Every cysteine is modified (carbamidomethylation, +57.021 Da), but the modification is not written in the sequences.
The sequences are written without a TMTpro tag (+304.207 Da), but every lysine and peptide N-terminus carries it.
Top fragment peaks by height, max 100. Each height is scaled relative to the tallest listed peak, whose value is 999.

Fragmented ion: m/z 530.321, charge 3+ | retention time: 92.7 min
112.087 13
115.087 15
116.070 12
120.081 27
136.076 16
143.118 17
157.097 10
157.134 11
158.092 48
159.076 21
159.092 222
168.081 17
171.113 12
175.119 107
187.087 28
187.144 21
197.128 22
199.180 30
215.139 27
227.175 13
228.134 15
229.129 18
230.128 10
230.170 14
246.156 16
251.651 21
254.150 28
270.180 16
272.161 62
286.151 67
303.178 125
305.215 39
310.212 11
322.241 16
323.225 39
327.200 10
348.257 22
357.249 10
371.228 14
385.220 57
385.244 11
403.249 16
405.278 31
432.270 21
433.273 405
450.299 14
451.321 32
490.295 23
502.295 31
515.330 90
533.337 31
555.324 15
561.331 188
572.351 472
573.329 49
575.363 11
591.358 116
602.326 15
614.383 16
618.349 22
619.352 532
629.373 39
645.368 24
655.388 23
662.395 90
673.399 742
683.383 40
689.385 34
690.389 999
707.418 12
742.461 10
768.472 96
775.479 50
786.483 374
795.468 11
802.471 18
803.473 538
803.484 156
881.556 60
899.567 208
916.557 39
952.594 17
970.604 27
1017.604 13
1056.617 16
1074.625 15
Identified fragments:
m/z 175.119: y1
m/z 246.156: y2
m/z 303.178: y3
m/z 515.330: y5
m/z 572.351: y6
m/z 673.399: y7
m/z 786.483: y8
m/z 899.567: y9
m/z 970.604: y10
m/z 433.273: b1
m/z 619.352: b2
m/z 690.389: b3
m/z 803.473: b4
m/z 916.557: b5
m/z 1017.604: b6
m/z 1074.625: b7
m/z 158.092: y1-NH3
m/z 229.129: y2-NH3
m/z 286.151: y3-NH3
m/z 385.220: y4-NH3
m/z 555.324: y6-NH3
m/z 655.388: y7-H2O
m/z 768.472: y8-H2O
m/z 881.556: y9-H2O
m/z 952.594: y10-H2O
m/z 602.326: b2-NH3
m/z 1056.617: b7-H2O
m/z 405.278: a1
m/z 591.358: a2
m/z 662.395: a3
m/z 775.479: a4
m/z 143.118: int(GL-CO)
m/z 157.097: int(VG)
m/z 159.076: int(TG)
m/z 171.113: int(GL)
m/z 187.144: int(LT-CO)
m/z 197.128: int(LT-H2O)
m/z 199.180: int(LL-CO)
m/z 215.139: int(LT)
m/z 227.175: int(LL)
m/z 228.134: int(VGA)
m/z 254.150: int(LTG-H2O)
m/z 270.180: int(GLV)
m/z 272.161: int(LTG)
m/z 327.200: int(GLVG)
m/z 371.228: int(TGLV)
m/z 385.244: int(LLTG)
m/z 112.087: R-NH3 immonium
m/z 159.092: W immonium
m/z 305.215: cleaved tag
Rank 1: QWALLTGLVGAR
Estimated probability: 99%
Close rivals: nothing close
Modifications: only the fixed ones
Theoretical neutral mass: 1587.9422 Da
Matched intensity: 85%
Backbone bonds with an ion: 10 of 11
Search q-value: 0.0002
Protein: Spectrin, beta, non-erythrocytic 4 (Sptbn4, A0A0G2K677)
Protein positions: 565-576
Taxon: Rattus norvegicus

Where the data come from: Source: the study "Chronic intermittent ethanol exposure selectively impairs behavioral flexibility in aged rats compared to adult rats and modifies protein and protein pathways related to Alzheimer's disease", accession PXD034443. The sample originates from Rattus norvegicus. Experimental condition: material: hippocampus; time: aged (70 weeks old at start); tmt mix: ethanol gavage and water gavage rats; fraction: 1. Peptides were generated by digestion with trypsin. Data were collected on Q Exactive HF.